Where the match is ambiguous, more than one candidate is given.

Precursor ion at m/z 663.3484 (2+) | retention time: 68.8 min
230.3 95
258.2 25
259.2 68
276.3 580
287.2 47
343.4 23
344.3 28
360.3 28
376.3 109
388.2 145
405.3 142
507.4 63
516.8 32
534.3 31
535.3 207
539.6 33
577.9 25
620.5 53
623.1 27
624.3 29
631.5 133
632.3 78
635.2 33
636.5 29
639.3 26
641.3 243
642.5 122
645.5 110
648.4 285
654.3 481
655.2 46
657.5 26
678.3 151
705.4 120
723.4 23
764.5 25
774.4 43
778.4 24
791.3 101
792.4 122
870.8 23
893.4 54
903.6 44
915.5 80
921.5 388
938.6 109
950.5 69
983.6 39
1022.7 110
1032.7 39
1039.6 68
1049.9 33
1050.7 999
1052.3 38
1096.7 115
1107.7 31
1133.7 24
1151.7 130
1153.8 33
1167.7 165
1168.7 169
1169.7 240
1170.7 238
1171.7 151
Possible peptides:
  [TMT6plex]-GTFLGSEETR (confidence 99%)
Mods: a TMT 6/10/11-plex tag on the N-terminus
Calculated monoisotopic mass: 1324.6826 Da
Matched intensity: 60%
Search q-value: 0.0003
Protein match: C2 domain-containing protein (PAPYR_905, A0ABQ8UT28)
Taxon: Paratrimastix pyriformis
Observed mass: 1324.682 Da
Residues the ladder does not order: none
Peak annotations:
258.2 → y2-H2O
276.3 → y2
287.2 → b1
360.3 → a2
388.2 → b2 or y3-NH3
405.3 → y3
507.4 → a3
534.3 → y4
535.3 → b3
620.5 → a4
648.4 → b4
654.3 → precursor-H2O++
678.3 → y6
705.4 → b5
764.5 → a6
791.3 → y7
792.4 → b6
903.6 → b7-H2O
921.5 → b7
938.6 → y8
1032.7 → b8-H2O
1039.6 → y9
1050.7 → b8
1133.7 → b9-H2O
1151.7 → b9

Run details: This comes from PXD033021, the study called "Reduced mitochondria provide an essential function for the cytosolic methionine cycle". The sample material stems from Paratrimastix pyriformis. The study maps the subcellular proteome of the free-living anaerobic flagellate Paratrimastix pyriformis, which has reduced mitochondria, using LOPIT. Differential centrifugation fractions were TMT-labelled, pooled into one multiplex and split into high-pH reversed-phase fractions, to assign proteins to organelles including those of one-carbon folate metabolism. Protease used: trypsin. Setup: Orbitrap Fusion, CID. Expect fragment mass errors of up to 0.5 m/z.